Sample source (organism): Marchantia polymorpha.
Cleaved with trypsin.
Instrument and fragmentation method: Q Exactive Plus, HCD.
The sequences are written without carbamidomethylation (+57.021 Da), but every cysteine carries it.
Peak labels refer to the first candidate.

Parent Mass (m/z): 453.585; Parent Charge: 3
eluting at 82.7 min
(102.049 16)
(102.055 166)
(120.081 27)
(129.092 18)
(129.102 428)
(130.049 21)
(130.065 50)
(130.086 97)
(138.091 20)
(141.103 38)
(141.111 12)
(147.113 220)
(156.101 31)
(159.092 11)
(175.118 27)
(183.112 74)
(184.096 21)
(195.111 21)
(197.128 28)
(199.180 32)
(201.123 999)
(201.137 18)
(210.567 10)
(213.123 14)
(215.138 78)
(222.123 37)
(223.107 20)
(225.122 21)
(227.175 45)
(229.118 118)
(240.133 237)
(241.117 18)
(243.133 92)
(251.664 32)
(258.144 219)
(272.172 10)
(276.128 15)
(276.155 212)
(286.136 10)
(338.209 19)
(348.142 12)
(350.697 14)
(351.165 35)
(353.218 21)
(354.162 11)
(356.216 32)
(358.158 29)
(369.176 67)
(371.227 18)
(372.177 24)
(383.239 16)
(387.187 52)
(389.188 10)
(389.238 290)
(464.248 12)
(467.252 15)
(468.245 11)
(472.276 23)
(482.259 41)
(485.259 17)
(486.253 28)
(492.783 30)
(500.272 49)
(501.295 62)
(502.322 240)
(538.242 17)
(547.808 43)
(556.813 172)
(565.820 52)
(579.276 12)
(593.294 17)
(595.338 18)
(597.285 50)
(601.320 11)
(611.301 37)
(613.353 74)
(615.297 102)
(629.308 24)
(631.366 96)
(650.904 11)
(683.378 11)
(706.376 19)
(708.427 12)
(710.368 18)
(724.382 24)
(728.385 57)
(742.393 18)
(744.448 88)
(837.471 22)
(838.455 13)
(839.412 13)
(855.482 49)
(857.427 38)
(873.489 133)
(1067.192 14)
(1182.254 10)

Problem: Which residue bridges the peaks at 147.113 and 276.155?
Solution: Subtraction gives 129.042, which matches the residue mass of glutamate (E) (129.043).

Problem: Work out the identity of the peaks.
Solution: y1 = 147.11 | y2 = 276.16 | y3 = 389.24 | y4 = 502.32 | y4++ = 251.66 | y5 = 631.37 | y6 = 744.45 | y7 = 873.49 | y8++ = 501.30 | y9++ = 565.82 | b2 = 229.12 | b3 = 358.16 | b4 = 486.25 | b5 = 615.30 | b6 = 728.39 | b7 = 857.43 | y1-H2O = 129.10 | y1-NH3 = 130.09 | y2-H2O = 258.14 | y3-H2O = 371.23 | y5-H2O = 613.35 | y7-H2O = 855.48 | y8-NH3++ = 492.78 | y9-H2O++ = 556.81 | b4-H2O = 468.25 | b5-H2O = 597.29 | b6-H2O = 710.37 | b7-H2O = 839.41 | a2 = 201.12 | internal-IL-CO = 199.18 | internal-LE-CO = 215.14 | internal-LE-H2O = 225.12 | internal-IL = 227.18 | internal-LE = 243.13 | internal-LEI-H2O = 338.21 | internal-ELE-H2O = 354.16 | internal-LEI = 356.22 | internal-EKE-H2O = 369.18 | internal-ELE = 372.18 | internal-EKE = 387.19 | internal-ELEI = 485.26 | internal-LEKE = 500.27 | imm. E = 102.06

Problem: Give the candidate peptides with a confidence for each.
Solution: DLEKELEILEK (99%)